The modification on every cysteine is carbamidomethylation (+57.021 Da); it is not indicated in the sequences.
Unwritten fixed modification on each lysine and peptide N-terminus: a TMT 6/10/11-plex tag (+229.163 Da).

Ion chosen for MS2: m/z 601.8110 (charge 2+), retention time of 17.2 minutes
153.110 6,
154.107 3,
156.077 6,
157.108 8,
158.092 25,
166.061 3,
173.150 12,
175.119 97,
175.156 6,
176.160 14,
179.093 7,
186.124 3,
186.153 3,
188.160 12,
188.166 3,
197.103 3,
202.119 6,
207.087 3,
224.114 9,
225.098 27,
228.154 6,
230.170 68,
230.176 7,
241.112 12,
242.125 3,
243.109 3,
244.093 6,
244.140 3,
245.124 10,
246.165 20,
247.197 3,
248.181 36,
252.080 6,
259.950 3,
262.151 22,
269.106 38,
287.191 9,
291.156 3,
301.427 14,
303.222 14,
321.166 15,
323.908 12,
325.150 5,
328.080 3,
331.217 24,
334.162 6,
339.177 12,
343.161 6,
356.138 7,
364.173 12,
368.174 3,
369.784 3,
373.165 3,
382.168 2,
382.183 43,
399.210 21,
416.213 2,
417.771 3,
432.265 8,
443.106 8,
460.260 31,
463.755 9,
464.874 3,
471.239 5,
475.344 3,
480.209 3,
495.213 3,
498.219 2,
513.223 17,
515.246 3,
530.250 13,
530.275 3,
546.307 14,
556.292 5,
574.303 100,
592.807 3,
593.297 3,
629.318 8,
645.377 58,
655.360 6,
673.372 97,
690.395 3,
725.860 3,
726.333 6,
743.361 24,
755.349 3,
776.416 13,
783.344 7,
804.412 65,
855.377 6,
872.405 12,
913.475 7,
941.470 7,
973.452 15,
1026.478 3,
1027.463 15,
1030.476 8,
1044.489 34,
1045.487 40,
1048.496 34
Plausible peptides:
* TENVMHSR, probability 0.99
Modified residues: only the fixed ones; Elemental formula: C46[13C]4H84N15[15N]O16S; Mass error: -0.2 ppm; Share of listed intensity explained: 67%; From protein: G protein-regulated inducer of neurite outgrowth 1 (Gprin1, Q3UNH4); Residues the ladder does not order: none
Peak assignments:
y1-H2O: 157.11
y1-NH3: 158.09
y1: 175.12
HS-CO internal: 197.10
HS-H2O internal: 207.09
HS internal: 225.10
whole tag: 230.17
MH-CO internal: 241.11
EN internal: 244.09
y2-H2O: 244.14
y2-NH3: 245.12
y2: 262.15
MH internal: 269.11
a1: 303.22
ENV-H2O internal: 325.15
b1: 331.22
ENV internal: 343.16
MHS internal: 356.14
VMH internal: 368.17
y3-NH3: 382.18
y3: 399.21
a2: 432.27
b2: 460.26
b6(2+): 471.24
y4-NH3: 513.22
y4: 530.25
a3: 546.31
b3-H2O: 556.29
b3: 574.30
prec-H2O(2+): 592.81
prec-NH3(2+): 593.30
y5: 629.32
a4: 645.38
b4-H2O: 655.36
b4: 673.37
y6-NH3: 726.33
y6: 743.36
a5: 776.42
b5: 804.41
y7-NH3: 855.38
y7: 872.41
a6: 913.48
b6: 941.47

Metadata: Sample from Mus musculus. Experimental condition: run type: fraction series; material: hippocampus; time: 12 months of age; extract: RIPA-insoluble fraction (8 M urea, 2% SDS); tmt mix: wild type and N40K transgenic; fraction: 29. The digestion used trypsin. Peptides were fragmented with HCD and the spectra were recorded on Q Exactive HF.